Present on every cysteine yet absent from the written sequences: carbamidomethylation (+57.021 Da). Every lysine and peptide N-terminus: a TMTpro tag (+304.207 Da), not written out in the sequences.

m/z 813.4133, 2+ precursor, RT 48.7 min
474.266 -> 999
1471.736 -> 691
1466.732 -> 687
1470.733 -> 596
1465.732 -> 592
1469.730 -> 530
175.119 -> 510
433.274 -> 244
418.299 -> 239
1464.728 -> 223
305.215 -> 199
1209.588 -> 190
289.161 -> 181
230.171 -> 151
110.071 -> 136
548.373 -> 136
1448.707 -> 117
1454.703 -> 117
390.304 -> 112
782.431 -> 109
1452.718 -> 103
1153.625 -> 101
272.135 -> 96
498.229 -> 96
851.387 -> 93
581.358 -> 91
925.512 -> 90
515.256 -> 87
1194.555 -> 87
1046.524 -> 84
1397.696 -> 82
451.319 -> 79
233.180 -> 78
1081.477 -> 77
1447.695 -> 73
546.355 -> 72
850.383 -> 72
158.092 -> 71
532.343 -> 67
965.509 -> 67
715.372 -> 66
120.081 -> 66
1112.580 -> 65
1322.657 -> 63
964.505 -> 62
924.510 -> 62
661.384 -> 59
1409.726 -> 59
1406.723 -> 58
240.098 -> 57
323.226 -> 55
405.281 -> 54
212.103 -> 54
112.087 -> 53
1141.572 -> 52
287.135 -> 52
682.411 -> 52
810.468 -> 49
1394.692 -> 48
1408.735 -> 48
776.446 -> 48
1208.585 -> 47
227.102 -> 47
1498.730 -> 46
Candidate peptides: {"QLTEMGFPENR": "99%"}
Modified residues: only the fixed ones
Molecular formula: C64[13C]7H113N17[15N]2O22S
Precursor mass error: -5.1 ppm
Intensity explained: 20%
Neutral mass: 1624.812 Da
Residues the ladder does not order: T3-E4, M5-G6, P8-E9
Peak annotations:
112.087,imm. R-NH3
120.081,imm. F
158.092,y_1-NH3
175.119,y_1
272.135,y_2-NH3
289.161,y_2
305.215,tag ion
405.281,a_1
433.274,b_1
498.229,y_4-NH3
515.256,y_4
546.355,b_2
776.446,b_4
850.383,y_7
964.505,b_6
965.509,b_6 isotope
Likely also present: LYTQNIDGLER, charge 2, m/z 813.44; its peaks: y_4 474.266, b_2 581.358, b_3 682.411, b_4 810.468, b_5 924.510, y_10 1208.585

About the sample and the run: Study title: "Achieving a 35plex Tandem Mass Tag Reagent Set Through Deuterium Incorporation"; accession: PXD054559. The biological material was derived from Homo sapiens. For digestion, trypsin was used. Fragmentation used: HCD.